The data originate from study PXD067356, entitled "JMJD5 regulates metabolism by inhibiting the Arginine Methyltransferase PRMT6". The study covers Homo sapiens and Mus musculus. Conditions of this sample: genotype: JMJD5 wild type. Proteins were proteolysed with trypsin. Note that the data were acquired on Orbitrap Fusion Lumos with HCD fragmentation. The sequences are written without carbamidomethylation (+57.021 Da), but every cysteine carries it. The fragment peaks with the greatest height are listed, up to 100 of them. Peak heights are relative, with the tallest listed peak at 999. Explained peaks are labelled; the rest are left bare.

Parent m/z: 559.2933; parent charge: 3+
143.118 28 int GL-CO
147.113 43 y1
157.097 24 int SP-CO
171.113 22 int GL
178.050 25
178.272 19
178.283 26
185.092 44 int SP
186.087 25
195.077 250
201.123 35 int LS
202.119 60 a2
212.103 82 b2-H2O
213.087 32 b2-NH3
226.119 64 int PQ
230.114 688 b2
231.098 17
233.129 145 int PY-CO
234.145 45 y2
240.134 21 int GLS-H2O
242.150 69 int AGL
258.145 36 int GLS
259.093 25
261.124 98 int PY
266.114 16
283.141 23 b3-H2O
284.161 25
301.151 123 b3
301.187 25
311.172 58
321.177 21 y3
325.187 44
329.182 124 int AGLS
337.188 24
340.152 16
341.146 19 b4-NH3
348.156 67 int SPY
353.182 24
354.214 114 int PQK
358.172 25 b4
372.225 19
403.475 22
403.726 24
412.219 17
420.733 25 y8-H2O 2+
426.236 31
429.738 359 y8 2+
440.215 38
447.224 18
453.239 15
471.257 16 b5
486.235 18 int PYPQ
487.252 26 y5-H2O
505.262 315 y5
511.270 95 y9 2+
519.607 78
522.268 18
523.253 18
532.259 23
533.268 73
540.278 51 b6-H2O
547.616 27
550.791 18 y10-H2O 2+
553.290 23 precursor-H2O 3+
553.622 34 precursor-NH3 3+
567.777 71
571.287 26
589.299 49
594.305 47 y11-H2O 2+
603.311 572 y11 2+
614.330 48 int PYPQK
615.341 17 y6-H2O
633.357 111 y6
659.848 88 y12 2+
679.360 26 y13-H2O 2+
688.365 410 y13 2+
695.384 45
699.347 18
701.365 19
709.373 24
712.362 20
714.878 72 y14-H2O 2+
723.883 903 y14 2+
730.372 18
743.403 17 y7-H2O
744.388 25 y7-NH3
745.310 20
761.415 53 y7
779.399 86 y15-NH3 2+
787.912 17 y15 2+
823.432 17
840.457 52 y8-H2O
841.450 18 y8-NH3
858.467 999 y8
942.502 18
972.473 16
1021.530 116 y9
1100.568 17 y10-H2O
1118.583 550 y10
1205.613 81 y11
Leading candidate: TQAGLSPYPQKPSSSK
How sure: very strong
Modifications: none
Chemical formula: C73H118N20O25
Monoisotopic mass: 1674.8577 Da
Precursor error: +0.2 ppm
Matched intensity: 84%
Bonds covered: 14 of 15
Precursor neutral mass: 1674.858 Da